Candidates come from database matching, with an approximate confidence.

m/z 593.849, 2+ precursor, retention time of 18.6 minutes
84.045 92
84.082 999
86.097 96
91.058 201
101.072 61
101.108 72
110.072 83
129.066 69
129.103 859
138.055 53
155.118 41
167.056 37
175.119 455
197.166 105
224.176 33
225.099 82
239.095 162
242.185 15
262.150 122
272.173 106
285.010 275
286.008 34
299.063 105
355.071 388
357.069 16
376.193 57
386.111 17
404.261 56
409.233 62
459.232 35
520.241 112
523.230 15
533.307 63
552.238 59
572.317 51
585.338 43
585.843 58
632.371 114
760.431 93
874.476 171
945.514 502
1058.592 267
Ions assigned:
175.12  y1 +R
404.26  y3 +TK
533.31  y4 +E
632.37  y5 +V
760.43  y6 +Q
874.48  y7 +N
945.51  y8 +A
1058.59  y9 +L
242.19  b2 +KL
224.18  b2-H2O
101.11  a1
585.34  p-NH3^2
84.05  immonium E-H2O
84.08  immonium K-NH3
86.10  immonium L/I
101.07  immonium Q
585.84  p-NH3^2 isotope
Candidates:
1. KLANQVETKR [0.99]
Modified residues: none; Intensity explained: 50%; Cleavages seen: 8 of 9; Organism: Leishmania mexicana; Precursor neutral mass: 1185.683 Da; Stretches of unproven order: T8-K9

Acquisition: The specimen is from Leishmania mexicana MHOM/GT/2001/U1103. Recorded for this sample: run type: fraction series; time: promastigote stage; material: deflagellated cell bodies; extract: detergent-soluble (1% octylglucoside supernatant); fraction: gel slice 3. The peptides come from proteins digested with trypsin. Spectra from Q Exactive.